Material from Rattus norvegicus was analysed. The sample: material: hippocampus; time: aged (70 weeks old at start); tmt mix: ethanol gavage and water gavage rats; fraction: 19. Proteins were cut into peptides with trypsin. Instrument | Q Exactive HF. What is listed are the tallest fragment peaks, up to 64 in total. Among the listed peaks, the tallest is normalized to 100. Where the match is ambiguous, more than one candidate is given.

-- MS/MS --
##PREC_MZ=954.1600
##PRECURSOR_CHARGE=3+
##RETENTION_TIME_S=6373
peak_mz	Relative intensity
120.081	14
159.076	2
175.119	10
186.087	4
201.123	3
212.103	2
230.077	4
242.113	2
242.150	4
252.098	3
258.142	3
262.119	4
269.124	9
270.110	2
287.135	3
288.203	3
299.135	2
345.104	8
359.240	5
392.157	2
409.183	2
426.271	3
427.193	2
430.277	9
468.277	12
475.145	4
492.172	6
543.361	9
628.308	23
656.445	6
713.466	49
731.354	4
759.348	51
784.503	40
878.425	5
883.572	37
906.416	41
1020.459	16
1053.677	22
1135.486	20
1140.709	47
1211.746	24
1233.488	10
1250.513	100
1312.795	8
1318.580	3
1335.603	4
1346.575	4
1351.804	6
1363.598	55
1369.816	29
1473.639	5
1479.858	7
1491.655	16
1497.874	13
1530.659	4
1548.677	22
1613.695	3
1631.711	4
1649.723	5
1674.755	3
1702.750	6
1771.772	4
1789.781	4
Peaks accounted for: [(120.081, "F immonium"), (159.076, "internal GT"), (175.119, "y_1"), (186.087, "internal QG"), (230.077, "internal ND"), (242.150, "internal IQ"), (262.119, "internal FN"), (269.124, "internal QGT-H2O"), (287.135, "internal QGT"), (288.203, "y_2"), (345.104, "internal NDD"), (359.240, "y_3"), (430.277, "y_4"), (468.277, "b_1"), (492.172, "internal FNDD"), (543.361, "y_5"), (628.308, "b_2"), (656.445, "y_6"), (713.466, "y_7"), (731.354, "a_3"), (759.348, "b_3"), (784.503, "y_8"), (878.425, "a_4"), (883.572, "y_9"), (906.416, "b_4"), (1020.459, "b_5"), (1053.677, "y_11"), (1135.486, "b_6"), (1140.709, "y_12"), (1211.746, "y_13"), (1233.488, "b_7-NH3"), (1250.513, "b_7"), (1312.795, "y_14"), (1335.603, "a_8"), (1346.575, "b_8-NH3"), (1351.804, "y_15-H2O"), (1363.598, "b_8"), (1369.816, "y_15"), (1473.639, "b_9-H2O"), (1479.858, "y_16-H2O"), (1491.655, "b_9"), (1497.874, "y_16"), (1530.659, "b_10-H2O"), (1548.677, "b_10"), (1631.711, "b_11-H2O"), (1649.723, "b_11"), (1702.750, "b_12-H2O"), (1789.781, "b_13-H2O")]
Leading candidate: (+304.21)-YC(+57.02)MFNDDIQGTASVAVAGILAALR
Confidence: 99%
Cleavages seen: 22 of 23; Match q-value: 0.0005; Protein's organism: Rattus norvegicus; Precursor neutral mass: 2859.458 Da